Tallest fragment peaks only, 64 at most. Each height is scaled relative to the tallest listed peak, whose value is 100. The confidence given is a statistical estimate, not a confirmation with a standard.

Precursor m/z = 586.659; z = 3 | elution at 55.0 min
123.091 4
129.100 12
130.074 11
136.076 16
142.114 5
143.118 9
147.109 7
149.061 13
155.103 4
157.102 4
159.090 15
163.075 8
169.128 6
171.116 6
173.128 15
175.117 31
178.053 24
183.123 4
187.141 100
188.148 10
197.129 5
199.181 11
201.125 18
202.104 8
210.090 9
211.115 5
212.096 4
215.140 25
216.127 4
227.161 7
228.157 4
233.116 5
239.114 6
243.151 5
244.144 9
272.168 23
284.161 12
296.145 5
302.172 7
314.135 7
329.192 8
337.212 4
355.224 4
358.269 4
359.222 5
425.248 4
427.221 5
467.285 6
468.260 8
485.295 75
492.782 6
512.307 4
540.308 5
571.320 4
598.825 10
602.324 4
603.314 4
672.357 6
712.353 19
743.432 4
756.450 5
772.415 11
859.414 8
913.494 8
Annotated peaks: y1 +R = 175.117, y4 +PGR = 485.295, y4^2 = 243.151, y9^2 = 492.782, y11^2 +PD = 598.825, y12^2 +F = 672.357, y14^2 +SL = 772.415, b2 +TL = 215.140, b3 +S = 302.172, y4-18 = 467.285, b2-18 = 197.129, b3-18 = 284.161, a2 = 187.141, int(LS-28) = 173.128, int(LS) = 201.125, int(PDT) = 314.135, int(PDTL) = 427.221
Proposed peptide: TLSLFPDTLLGDPGRR 90%
PTMs: none | Formula: C78H128N22O24 | Calculated mass: 1756.9472 Da | Share of listed intensity explained: 49% | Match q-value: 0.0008 | Protein: Potassium voltage-gated channel subfamily A member 6 (Kcna6, Q61923) | Residues: 58-73 | Species: Mus musculus

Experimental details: Organism: Mus musculus. Sample details: extract: anti-Kv1.2 immunoprecipitate (CHAPS-solubilised). Cleavage enzyme: trypsin. Data were collected on Q Exactive.